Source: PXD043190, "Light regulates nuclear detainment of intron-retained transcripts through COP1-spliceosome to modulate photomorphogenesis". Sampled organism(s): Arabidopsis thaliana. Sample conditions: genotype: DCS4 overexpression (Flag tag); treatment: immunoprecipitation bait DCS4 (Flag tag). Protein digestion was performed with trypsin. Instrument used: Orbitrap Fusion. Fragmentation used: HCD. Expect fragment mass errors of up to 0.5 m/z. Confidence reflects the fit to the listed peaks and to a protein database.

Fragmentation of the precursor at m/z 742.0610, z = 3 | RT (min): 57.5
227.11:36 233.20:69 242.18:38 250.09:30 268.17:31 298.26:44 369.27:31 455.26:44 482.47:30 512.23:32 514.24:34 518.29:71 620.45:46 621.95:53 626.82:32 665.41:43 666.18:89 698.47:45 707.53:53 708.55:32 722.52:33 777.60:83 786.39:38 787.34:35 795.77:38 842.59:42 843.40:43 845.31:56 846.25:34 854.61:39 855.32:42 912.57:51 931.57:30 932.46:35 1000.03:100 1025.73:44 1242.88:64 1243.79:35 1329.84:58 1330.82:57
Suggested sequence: VPTVDGEVDLKVPAGTQPSTTL
Confidence in the match: 90%
Close rivals: LLGGSILQISPVDSHSPYGQR, probability 5%
The fragments do not clearly separate these candidates.
Modifications: none | Elemental formula: C97H162N24O35 | Calculated monoisotopic mass: 2223.1634 Da | Error: -1.0 ppm | Bond coverage: 8 of 21 | Stretches of unproven order: V1-T3, V4-D5, G6-E7, V8-D9, K11-V12, P13-Q17, P18-T20, T21-L22
Peak identities for the leading candidate:
- 233.20: y2
- 298.26: b3
- 512.23: b5
- 518.29: y5
- 626.82: b12++
- 698.47: b7
- 912.57: b9
- 1025.73: b10